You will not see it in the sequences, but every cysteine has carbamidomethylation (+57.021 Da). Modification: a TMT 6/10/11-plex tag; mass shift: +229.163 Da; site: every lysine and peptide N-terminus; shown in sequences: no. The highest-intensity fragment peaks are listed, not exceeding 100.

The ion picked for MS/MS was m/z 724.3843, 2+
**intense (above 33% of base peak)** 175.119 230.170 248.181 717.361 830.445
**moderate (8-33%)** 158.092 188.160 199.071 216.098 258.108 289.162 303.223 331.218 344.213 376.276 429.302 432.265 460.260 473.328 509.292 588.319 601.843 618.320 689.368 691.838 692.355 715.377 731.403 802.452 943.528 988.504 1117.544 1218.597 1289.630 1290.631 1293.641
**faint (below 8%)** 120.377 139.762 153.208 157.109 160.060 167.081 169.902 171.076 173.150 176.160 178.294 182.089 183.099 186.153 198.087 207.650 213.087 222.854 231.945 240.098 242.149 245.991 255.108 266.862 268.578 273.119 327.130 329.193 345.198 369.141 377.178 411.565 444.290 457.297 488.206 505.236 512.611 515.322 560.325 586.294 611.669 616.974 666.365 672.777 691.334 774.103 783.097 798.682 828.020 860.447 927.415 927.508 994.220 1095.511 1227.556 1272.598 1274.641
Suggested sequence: TEQEIIQSDR
Est. probability: 99%
Not ruled out: none
Elemental formula: C57[13C]4H103N16[15N]O23; Calculated monoisotopic mass: 1446.7517 Da; Backbone bonds with an ion: 8 of 9; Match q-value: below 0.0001; Precursor neutral mass: 1446.754 Da; Order not shown by the fragments: S8-D9
Labelled peaks:
| m/z | ion |
|---|---|
| 157.11 | y1-H2O |
| 158.09 | y1-NH3 |
| 175.12 | y1 |
| 230.17 | whole tag |
| 273.12 | y2-NH3 |
| 303.22 | a1 |
| 331.22 | b1 |
| 377.18 | y3 |
| 432.27 | a2 |
| 460.26 | b2 |
| 488.21 | y4-NH3 |
| 505.24 | y4 |
| 560.33 | a3 |
| 588.32 | b3 |
| 618.32 | y5 |
| 689.37 | a4 |
| 715.38 | precursor-H2O^2 |
| 717.36 | b4 |
| 731.40 | y6 |
| 802.45 | a5 |
| 830.45 | b5 |
| 860.45 | y7 |
| 943.53 | b6 |
| 988.50 | y8 |
| 1117.54 | y9 |

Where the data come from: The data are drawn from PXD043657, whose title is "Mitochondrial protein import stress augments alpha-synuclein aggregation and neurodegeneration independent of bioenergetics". The sample under study is from Mus musculus. Protease: trypsin. Data were collected on Orbitrap Fusion Lumos.